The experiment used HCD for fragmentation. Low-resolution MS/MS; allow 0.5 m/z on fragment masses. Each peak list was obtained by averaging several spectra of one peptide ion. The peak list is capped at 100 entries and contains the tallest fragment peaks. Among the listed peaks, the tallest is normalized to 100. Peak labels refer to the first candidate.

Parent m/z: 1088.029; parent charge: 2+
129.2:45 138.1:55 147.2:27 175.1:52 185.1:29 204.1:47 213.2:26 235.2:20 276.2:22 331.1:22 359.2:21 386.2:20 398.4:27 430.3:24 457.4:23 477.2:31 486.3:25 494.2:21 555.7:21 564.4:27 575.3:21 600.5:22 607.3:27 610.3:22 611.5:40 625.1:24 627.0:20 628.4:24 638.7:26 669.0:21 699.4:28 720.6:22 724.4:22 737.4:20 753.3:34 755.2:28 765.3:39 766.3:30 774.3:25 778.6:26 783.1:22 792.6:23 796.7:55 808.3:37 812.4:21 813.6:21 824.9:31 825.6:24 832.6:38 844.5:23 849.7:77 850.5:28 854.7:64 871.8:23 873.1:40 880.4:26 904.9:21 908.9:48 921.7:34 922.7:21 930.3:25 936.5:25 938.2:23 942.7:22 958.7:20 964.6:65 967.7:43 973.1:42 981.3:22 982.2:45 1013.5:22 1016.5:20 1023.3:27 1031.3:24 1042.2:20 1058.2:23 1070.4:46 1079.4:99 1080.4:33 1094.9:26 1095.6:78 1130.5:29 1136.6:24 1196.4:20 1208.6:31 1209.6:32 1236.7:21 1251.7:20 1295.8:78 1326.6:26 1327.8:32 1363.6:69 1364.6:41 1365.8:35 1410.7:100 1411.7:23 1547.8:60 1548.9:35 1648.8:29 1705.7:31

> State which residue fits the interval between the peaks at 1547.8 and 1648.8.
Delta = 101.0; match: threonine (T) (residue mass 101.0).

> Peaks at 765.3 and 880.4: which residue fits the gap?
The match is aspartate (D): gap 115.1, residue mass 115.0.

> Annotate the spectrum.
y1 175.1, a2 185.1, b2 213.2, a6 600.5, y5 607.3, b6-H2O 610.3, b6-NH3 611.5, b6 628.4, a7 737.4, b7 765.3, b15 2+ 813.6, y14 2+ 824.9, y7 849.7, y7 iso1 850.5, b8 880.4, y8 964.6, b9 967.7, y17 2+ 982.2, precursor-H2O 2+ 1079.4, y9 1095.6, y10 1208.6, y11 1295.8, b12 1326.6, y12 1410.7, y12 iso1 1411.7, y13 1547.8, y13 iso1 1548.9, y14 1648.8, y15 1705.7

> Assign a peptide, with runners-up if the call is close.
IVEQGTHDSLMDQNGLYVR
Match probability: 0.99

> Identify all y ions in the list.
y1, y5, y7, y8, y9, y10, y11, y12, y13, y14, y15 and y17.